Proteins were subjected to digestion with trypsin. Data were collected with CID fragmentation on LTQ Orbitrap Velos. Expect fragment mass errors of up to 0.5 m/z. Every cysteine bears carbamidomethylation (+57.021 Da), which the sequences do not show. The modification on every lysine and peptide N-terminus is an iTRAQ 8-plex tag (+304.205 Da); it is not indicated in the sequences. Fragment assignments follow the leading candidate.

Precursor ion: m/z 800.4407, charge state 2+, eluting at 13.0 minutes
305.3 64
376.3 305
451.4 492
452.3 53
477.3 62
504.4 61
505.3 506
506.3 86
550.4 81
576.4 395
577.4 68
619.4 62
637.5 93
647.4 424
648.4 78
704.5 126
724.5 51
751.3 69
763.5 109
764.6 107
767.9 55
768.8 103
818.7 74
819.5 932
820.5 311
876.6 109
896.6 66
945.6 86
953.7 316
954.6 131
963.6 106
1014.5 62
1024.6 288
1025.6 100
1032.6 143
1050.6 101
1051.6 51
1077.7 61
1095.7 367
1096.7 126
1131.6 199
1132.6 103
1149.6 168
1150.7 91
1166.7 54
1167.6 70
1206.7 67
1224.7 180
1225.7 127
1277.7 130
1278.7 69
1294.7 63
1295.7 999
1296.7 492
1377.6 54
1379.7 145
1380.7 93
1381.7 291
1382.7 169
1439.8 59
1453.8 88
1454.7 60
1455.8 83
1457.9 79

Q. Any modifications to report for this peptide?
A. No, there is none to report.

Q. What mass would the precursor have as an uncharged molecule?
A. It comes to 1598.867 Da, via (m/z − 1.00728) × 2.

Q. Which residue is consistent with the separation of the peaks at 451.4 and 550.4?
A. Gap: 99.0 | Match: valine (V) | Residue mass: 99.1

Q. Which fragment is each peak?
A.
mz,ion
376.3,b(1)
451.4,y(1)
452.3,y(1)+i
505.3,b(2)
506.3,b(2)+i
550.4,y(2)
576.4,b(3)
577.4,b(3)+i
637.5,y(3)
647.4,b(4)
648.4,b(4)+i
704.5,b(5)
724.5,y(4)
763.5,y(5)-H2O
819.5,b(6)
820.5,b(6)+i
876.6,b(7)
896.6,y(6)
953.7,y(7)
954.6,y(7)+i
963.6,b(8)
1024.6,y(8)
1025.6,y(8)+i
1032.6,b(9)-H2O
1050.6,b(9)
1051.6,b(9)+i
1077.7,y(9)-H2O
1095.7,y(9)
1096.7,y(9)+i
1131.6,b(10)-H2O
1132.6,b(10)-H2O+i
1149.6,b(10)
1150.7,b(10)+i
1206.7,y(10)-H2O
1224.7,y(10)
1225.7,y(10)+i

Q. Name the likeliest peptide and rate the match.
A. AEAAGDGSSVK
Confidence in the match: 0.99

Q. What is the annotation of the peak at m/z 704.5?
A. The peak at m/z 704.5 is assigned to b(5), which represents the first 5 residues (AEAAG), charge 1+.

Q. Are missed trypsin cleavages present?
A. Missed sites: 0.

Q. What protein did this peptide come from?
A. ATPase family AAA domain-containing protein 2 (Atad2, A0A8I5ZNS1, Rattus norvegicus), residues 54 to 64.